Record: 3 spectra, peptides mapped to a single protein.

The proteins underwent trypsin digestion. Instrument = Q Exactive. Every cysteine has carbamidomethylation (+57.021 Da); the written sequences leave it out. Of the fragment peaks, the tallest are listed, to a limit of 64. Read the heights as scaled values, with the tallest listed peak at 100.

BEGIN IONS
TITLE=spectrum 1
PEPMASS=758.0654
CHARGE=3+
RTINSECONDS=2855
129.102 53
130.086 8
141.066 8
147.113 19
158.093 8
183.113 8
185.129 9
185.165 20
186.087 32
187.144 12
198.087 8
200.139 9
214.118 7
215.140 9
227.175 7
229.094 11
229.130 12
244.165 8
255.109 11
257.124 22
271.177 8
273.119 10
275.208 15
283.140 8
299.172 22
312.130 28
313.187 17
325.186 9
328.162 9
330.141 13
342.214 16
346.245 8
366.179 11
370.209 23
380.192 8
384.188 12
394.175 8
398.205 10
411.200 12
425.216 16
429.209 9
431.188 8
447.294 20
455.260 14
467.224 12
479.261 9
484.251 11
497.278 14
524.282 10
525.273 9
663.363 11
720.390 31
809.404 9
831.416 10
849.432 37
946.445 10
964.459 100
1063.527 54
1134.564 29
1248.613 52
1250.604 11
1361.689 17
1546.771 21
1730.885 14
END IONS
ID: VGGNTILAGGALNAVDEGSETAKK
Estimated probability: 99%
Annotated peaks: 129.102 -> a2; 130.086 -> y1-NH3; 147.113 -> y1; 158.093 -> internal NA-CO; 185.129 -> internal LA; 186.087 -> internal NA; 187.144 -> internal TI-CO; 200.139 -> internal AK; 214.118 -> b3; 215.140 -> internal TI; 227.175 -> internal IL; 229.094 -> internal GGN; 255.109 -> internal GNT-H2O; 257.124 -> internal AGGA; 273.119 -> internal GNT; 275.208 -> y2; 299.172 -> internal ALN; 328.162 -> b4; 330.141 -> internal GGNT; 346.245 -> y3; 370.209 -> internal ALNA; 411.200 -> b5-H2O; 425.216 -> y8(2+); 429.209 -> b5; 447.294 -> y4; 524.282 -> b6-H2O; 663.363 -> y6; 720.390 -> y7; 809.404 -> y17(2+); 831.416 -> y8-H2O; 849.432 -> y8; 946.445 -> y9-H2O; 964.459 -> y9; 1063.527 -> y10; 1134.564 -> y11; 1248.613 -> y12; 1361.689 -> y13; 1546.771 -> y16; 1730.885 -> y18

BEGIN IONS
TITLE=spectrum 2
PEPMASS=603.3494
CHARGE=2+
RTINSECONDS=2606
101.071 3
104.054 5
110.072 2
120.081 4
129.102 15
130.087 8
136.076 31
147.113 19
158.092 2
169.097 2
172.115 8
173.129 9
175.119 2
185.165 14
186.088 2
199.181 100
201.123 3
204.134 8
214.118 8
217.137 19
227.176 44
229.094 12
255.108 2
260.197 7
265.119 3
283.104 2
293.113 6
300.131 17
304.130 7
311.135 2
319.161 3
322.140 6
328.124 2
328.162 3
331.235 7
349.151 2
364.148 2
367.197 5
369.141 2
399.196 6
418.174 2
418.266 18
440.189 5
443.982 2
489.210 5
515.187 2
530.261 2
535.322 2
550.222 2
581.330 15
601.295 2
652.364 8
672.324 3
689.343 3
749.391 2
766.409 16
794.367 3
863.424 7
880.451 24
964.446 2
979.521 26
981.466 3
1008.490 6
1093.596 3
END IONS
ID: ILVNNAYSAIK
Estimated probability: 99%
Annotated peaks: 129.102 -> y1-H2O; 130.087 -> y1-NH3; 136.076 -> Imm-Y; 147.113 -> y1; 158.092 -> internal NA-CO; 186.088 -> internal NA; 199.181 -> a2; 214.118 -> internal VN; 227.176 -> b2; 229.094 -> internal NN; 260.197 -> y2; 300.131 -> internal NNA; 304.130 -> internal AYS-H2O; 322.140 -> internal AYS; 328.162 -> internal VNN; 331.235 -> y3; 349.151 -> internal NAY; 399.196 -> internal VNNA; 418.266 -> y4; 581.330 -> y5; 652.364 -> y6; 766.409 -> y7; 863.424 -> y8-NH3; 880.451 -> y8; 979.521 -> y9

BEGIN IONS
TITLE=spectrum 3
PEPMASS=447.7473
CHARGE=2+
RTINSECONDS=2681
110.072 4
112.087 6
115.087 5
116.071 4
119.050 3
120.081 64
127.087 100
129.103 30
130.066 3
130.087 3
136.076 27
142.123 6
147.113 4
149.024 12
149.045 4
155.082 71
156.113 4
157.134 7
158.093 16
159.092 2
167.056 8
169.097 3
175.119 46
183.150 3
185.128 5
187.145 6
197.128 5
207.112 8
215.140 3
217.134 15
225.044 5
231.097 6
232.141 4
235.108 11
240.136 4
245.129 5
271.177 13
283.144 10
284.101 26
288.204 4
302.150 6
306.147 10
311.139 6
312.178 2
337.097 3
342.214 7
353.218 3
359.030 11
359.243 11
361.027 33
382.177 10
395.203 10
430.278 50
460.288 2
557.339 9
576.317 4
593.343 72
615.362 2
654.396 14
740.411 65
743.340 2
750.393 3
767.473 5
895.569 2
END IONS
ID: GPFYAALR
Estimated probability: 99%
Annotated peaks: 112.087 -> Imm-R-NH3; 120.081 -> Imm-F; 127.087 -> a2; 136.076 -> Imm-Y; 155.082 -> b2; 157.134 -> internal AL-CO; 158.093 -> y1-NH3; 175.119 -> y1; 185.128 -> internal AL; 207.112 -> internal YA-CO; 217.134 -> internal PF-CO; 235.108 -> internal YA; 245.129 -> internal PF; 271.177 -> y2-NH3; 283.144 -> internal FY-CO; 288.204 -> y2; 302.150 -> b3; 306.147 -> internal YAA; 311.139 -> internal FY; 342.214 -> y3-NH3; 359.243 -> y3; 382.177 -> internal FYA; 430.278 -> y4; 576.317 -> y5-NH3; 593.343 -> y5; 740.411 -> y6

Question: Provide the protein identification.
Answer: Urocanate reductase (FUT82_04145, A0A0B7GRK1, Treponema phagedenis).

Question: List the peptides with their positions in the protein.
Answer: VGGNTILAGGALNAVDEGSETAKK (175-198), ILVNNAYSAIK (225-235), GPFYAALR (517-524).

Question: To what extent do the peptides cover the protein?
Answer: 43 out of 593 residues (7%).